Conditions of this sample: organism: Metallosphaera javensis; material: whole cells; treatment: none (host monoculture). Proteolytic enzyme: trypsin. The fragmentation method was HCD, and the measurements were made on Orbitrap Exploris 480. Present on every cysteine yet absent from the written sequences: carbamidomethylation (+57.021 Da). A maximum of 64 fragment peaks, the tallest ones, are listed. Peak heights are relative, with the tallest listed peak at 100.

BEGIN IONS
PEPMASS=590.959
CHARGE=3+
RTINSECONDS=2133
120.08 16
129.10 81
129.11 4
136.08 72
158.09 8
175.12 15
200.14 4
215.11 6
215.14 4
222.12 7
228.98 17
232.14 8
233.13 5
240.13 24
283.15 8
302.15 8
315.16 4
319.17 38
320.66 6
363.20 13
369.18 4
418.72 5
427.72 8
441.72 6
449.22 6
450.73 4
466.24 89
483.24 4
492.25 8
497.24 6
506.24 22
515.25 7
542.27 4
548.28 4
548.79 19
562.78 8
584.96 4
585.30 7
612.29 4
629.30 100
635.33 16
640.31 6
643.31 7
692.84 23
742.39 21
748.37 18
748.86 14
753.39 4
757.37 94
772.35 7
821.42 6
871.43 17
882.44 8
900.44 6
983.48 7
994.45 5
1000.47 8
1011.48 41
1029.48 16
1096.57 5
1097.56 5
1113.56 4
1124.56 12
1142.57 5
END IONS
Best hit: EKEDK(+27.99)IEEIYFSGR
Reliability: low
Measured neutral mass: 1769.855 Da
Fragment annotation: y1 +R 175.12, y2 +G 232.14, y3 +S 319.17, y4 +F 466.24, y5 +Y 629.30, y5(2+) 315.16, y6 +I 742.39, y7 +E 871.43, y8 +E 1000.47, y9 +I 1113.56, y10(2+) +K(+27.99) 635.33, y11(2+) +D 692.84, y12(2+) +E 757.37, y13(2+) +K 821.42, b7 900.44, b7(2+) 450.73, b8 +E 1029.48, b8(2+) 515.25, b9 +I 1142.57, y1-NH3 158.09, y2-NH3 215.11, y3-NH3 302.15, y4-NH3 449.22, y5-NH3 612.29, y9-H2O(2+) 548.28, y12-H2O(2+) 748.37, y12-NH3(2+) 748.86, b2-H2O 240.13, b3-H2O 369.18, b5-H2O(2+) 320.66, b6-H2O 753.39, b7-H2O 882.44, b7-H2O(2+) 441.72, b8-H2O 1011.48, b8-H2O(2+) 506.24, b9-H2O 1124.56, b9-H2O(2+) 562.78, prec-H2O(3+) 584.96, imm(F) 120.08, imm(R) 129.11, imm(Y) 136.08, prec-H2O(3+) 13C 585.30